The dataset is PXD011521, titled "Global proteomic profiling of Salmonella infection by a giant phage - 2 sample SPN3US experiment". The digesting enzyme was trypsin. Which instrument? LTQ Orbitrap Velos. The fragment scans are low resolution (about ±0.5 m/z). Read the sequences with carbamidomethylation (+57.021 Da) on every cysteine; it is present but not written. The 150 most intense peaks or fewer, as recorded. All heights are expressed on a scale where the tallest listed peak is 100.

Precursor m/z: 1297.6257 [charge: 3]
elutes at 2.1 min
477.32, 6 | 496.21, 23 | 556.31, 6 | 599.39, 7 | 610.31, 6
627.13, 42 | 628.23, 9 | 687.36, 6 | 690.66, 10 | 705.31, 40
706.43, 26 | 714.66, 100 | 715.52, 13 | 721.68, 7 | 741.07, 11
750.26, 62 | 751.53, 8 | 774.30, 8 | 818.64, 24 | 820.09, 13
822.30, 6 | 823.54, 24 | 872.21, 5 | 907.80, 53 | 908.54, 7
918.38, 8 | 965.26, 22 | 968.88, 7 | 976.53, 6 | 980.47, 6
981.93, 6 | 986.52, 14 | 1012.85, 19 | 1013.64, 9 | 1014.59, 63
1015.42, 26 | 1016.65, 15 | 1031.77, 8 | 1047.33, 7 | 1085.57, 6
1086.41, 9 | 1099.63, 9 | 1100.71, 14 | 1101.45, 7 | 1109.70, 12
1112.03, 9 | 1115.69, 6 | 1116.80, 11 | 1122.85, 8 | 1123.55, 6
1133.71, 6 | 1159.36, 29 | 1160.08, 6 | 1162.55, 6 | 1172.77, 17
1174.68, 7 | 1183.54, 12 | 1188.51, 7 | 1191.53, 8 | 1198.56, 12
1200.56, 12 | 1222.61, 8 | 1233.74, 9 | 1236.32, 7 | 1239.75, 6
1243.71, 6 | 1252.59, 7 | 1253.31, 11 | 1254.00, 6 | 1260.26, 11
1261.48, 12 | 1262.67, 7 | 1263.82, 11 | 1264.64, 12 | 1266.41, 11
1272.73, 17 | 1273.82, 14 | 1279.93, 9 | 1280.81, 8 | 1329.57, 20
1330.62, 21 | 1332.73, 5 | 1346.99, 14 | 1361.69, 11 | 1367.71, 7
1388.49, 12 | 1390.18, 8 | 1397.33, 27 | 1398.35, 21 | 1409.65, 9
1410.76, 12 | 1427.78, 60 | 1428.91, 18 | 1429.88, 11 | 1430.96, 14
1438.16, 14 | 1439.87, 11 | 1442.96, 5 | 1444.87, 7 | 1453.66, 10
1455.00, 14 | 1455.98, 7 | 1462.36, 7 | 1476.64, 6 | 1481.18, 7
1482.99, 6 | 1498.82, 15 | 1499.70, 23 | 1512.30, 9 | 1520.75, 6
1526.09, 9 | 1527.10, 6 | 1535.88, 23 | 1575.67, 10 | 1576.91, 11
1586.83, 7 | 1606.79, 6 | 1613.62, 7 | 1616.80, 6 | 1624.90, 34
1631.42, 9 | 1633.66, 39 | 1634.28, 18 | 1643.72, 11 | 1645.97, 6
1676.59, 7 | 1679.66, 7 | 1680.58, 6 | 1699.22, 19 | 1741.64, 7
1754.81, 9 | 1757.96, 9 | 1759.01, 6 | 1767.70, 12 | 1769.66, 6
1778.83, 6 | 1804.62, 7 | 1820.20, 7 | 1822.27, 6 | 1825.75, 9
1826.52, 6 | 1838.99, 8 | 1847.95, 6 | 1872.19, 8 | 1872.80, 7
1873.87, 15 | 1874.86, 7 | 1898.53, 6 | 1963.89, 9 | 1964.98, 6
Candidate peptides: no confident match
Precursor neutral mass: 3889.855 Da